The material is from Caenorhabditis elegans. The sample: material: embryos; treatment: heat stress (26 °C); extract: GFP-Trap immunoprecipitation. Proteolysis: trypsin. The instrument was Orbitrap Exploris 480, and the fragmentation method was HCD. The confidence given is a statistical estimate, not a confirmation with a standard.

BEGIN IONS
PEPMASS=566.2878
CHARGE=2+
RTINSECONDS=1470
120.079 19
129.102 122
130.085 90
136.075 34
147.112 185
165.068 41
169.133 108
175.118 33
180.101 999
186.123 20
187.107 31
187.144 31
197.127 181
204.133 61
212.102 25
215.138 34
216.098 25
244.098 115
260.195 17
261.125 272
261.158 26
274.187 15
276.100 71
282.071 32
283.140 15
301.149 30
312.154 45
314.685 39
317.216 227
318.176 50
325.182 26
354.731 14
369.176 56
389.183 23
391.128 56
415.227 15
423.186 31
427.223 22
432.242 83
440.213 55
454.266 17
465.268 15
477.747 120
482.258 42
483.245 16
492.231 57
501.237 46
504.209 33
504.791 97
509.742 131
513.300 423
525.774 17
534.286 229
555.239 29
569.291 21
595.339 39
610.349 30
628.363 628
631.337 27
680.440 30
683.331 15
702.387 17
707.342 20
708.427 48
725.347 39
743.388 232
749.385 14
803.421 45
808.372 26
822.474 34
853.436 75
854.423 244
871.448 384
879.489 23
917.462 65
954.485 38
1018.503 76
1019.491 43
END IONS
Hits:
1) LM[Oxidation]QDPVDGIK [confident]
PTMs: oxidation on M2; Formula: C48H82N12O17S; Monoisotopic mass: 1130.5642 Da; Mass error: -2.7 ppm; Cleavages seen: 8 of 9; Organism: Caenorhabditis elegans; Neutral mass: 1130.561 Da; Order not fixed by the main ion series: P5-V6
Peak identities: 129.10 [y1-H2O], 130.09 [y1-NH3], 147.11 [y1], 197.13 [b2-CH4SO], 260.20 [y2], 261.13 [b2], 276.10 [internal M[Oxidation]Q], 312.15 [internal DPV], 314.69 [y6(2+)], 317.22 [y3], 325.18 [b3-CH4SO], 369.18 [internal PVDG], 389.18 [b3], 391.13 [internal M[Oxidation]QD], 427.22 [y8-H2O(2+)], 432.24 [y4], 440.21 [b4-CH4SO], 477.75 [y9-CH4SO(2+)], 482.26 [internal PVDGI], 504.21 [b4], 509.74 [y9(2+)], 513.30 [y5-H2O], 534.29 [parent-CH4SO(2+)], 610.35 [y6-H2O], 628.36 [y6], 743.39 [y7], 853.44 [y8-H2O], 854.42 [y8-NH3], 871.45 [y8], 954.49 [y9-CH4SO]